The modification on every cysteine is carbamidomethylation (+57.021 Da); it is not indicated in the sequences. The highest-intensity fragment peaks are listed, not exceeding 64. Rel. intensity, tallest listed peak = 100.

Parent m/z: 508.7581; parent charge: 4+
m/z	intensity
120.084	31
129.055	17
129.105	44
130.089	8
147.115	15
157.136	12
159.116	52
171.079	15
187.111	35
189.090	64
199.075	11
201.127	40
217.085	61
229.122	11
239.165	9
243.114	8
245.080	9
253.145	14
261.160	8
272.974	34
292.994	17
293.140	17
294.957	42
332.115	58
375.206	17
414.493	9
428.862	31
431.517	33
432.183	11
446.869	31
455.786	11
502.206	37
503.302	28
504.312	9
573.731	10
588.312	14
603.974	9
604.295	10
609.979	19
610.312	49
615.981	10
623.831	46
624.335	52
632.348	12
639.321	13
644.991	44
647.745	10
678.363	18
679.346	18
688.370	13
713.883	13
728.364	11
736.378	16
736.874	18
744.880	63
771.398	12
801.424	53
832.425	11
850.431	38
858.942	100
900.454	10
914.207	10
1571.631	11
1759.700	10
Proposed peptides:
  VSEDLNQAFKEMHKNNK - 99%
PTMs: none
Precursor mass error: +9.3 ppm
Cleavages seen: 12 of 16
Taxon: Homo sapiens
Residues whose order the peaks leave open: N6-Q7, F9-K10, E11-H13
Annotation: 120.084 = imm. F, 129.105 = y1-H2O+, 130.089 = y1-NH3+, 147.115 = y1+, 159.116 = a2+, 187.111 = b2+, 261.160 = y2+, 332.115 = internal-SED, 375.206 = y3+, 503.302 = y4+, 588.312 = y9++, 615.981 = y15+++, 623.831 = y10++, 624.335 = y10++ 13C, 644.991 = y16+++, 679.346 = y11-NH3++, 736.378 = y12-NH3++, 736.874 = y12-NH3++ 13C, 744.880 = y12++, 801.424 = y13++, 850.431 = y14-NH3++, 858.942 = y14++, 900.454 = y7+

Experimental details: The material is from Homo sapiens. The proteins underwent trypsin digestion. Peptides were fragmented with HCD.